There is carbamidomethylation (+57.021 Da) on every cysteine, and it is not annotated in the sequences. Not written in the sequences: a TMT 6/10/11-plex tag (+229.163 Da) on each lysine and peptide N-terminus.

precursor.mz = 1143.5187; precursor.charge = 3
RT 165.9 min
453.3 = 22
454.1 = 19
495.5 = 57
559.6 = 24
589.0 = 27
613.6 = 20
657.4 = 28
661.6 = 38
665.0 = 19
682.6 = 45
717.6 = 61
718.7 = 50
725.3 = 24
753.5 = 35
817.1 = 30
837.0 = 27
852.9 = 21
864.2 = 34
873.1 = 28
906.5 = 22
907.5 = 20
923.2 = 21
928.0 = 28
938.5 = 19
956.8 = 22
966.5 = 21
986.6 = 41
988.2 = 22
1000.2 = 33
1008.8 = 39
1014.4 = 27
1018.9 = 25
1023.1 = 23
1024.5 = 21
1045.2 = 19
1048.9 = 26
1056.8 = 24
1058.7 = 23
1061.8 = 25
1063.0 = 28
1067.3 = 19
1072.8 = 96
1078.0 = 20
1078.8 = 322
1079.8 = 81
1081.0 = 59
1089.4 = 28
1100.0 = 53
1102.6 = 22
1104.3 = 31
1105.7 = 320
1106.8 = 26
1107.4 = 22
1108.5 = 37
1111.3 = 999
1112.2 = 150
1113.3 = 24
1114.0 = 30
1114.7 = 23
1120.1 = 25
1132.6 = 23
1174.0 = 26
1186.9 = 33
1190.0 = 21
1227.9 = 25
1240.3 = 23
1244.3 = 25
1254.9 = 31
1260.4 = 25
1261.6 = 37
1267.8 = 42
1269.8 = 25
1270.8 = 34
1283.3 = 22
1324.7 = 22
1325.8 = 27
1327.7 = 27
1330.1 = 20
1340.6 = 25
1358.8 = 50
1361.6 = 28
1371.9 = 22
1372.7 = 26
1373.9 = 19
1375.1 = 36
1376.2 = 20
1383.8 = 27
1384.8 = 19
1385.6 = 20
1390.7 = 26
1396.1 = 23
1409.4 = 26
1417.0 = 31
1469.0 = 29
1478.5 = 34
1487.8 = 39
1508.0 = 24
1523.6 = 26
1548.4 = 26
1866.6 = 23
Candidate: AVQHLQT(+79.97)ISNLSENQAS(+79.97)EEEDELGELR (confidence 65%); or AVQHLQTISNLS(+79.97)ENQAS(+79.97)EEEDELGELR (confidence 15%); or AVQHLQTIS(+79.97)NLSENQAS(+79.97)EEEDELGELR (confidence 15%)
Measured neutral mass: 3427.534 Da
What each peak is for the leading candidate:
m/z 495.5: b7-H3PO4++
m/z 817.1: b13-H3PO4++
m/z 906.5: b6
m/z 923.2: b14++
m/z 1089.4: y9
m/z 1102.6: b8-H3PO4
m/z 1105.7: b17++
m/z 1111.3: precursor-H3PO4+++
m/z 1372.7: b22-H3PO4++
m/z 1385.6: y11

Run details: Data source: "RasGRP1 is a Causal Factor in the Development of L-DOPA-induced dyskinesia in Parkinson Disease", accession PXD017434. This sample is of Mus musculus origin. Sample conditions: material: striatum; treatment: L-DOPA; extract: phosphopeptide enrichment (Fe-NTA). The proteins had been digested by trypsin. Data were collected with CID fragmentation on Orbitrap Fusion. Fragment tolerance: 0.5 m/z.